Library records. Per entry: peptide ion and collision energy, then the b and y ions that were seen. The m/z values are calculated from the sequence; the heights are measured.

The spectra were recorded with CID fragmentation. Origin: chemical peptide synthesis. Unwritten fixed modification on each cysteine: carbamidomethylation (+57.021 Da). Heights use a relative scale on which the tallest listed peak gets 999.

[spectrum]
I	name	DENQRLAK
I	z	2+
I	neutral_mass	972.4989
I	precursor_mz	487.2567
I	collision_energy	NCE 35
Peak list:
147.1128 <70>[y_1]  218.1499 <80>[y_2]  245.0768 <80>[b_2]  322.1433 <10>[b_5 2+]  331.2340 <70>[y_3]
359.1198 <130>[b_3]  365.2219 <440>[y_6 2+]  378.6854 <20>[b_6 2+]  414.2039 <20>[b_7 2+]  429.7432 <999>[y_7 2+]
615.3937 <80>[y_5]  643.2794 <110>[b_5]  729.4366 <170>[y_6]  756.3635 <140>[b_6]  827.4006 <480>[b_7]

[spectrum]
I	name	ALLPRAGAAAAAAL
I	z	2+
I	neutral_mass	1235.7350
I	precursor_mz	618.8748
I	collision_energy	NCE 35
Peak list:
203.1390 <20>[y_2]  274.1761 <10>[y_3]  298.2125 <20>[b_3]  345.2133 <20>[y_4]  446.7718 <20>[b_10 2+]
470.2722 <90>[y_11 2+]  482.2903 <120>[b_11 2+]  517.8089 <699>[b_12 2+]  526.8142 <70>[y_12 2+]  551.3664 <20>[b_5]
553.3275 <999>[b_13 2+]  750.4621 <20>[b_8]  821.4992 <30>[b_9]  892.5363 <60>[b_10]  939.5370 <100>[y_11]
963.5734 <70>[b_11]  1034.6106 <80>[b_12]

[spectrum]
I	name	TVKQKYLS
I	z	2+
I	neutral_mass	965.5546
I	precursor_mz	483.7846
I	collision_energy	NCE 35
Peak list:
201.1234 <360>[b_2]  219.1339 <60>[y_2]  229.1421 <20>[b_4 2+]  293.1896 <10>[b_5 2+]  319.6790 <10>[y_5 2+]
329.2183 <30>[b_3]  374.7213 <110>[b_6 2+]  382.1973 <70>[y_3]  383.7265 <999>[y_6 2+]  431.2633 <859>[b_7 2+]
433.2607 <100>[y_7 2+]  457.2769 <120>[b_4]  510.2922 <140>[y_4]  585.3719 <150>[b_5]  638.3508 <270>[y_5]
748.4352 <190>[b_6]  766.4457 <569>[y_6]  861.5193 <70>[b_7]

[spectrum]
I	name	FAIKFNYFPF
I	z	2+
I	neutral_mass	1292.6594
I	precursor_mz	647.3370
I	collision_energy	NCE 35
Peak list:
219.1128 <10>[b_2]  263.1390 <440>[y_2]  332.1969 <10>[b_3]  410.2074 <80>[y_3]  481.7422 <20>[y_7 2+]
516.2711 <80>[b_8 2+]  538.2842 <20>[y_8 2+]  564.7975 <80>[b_9 2+]  573.2708 <20>[y_4]  607.3602 <20>[b_5]
721.4032 <20>[b_6]  834.3821 <20>[y_6]  884.4665 <140>[b_7]  962.4771 <30>[y_7]  1031.5349 <999>[b_8]
1075.5612 <40>[y_8]

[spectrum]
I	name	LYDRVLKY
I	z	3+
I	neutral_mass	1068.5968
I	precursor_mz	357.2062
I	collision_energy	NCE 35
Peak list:
182.0812 <30>[y_1]  277.1547 <50>[b_2]  310.1761 <20>[y_2]  339.7185 <40>[y_5 2+]  397.2320 <629>[y_6 2+]
478.7636 <999>[y_7 2+]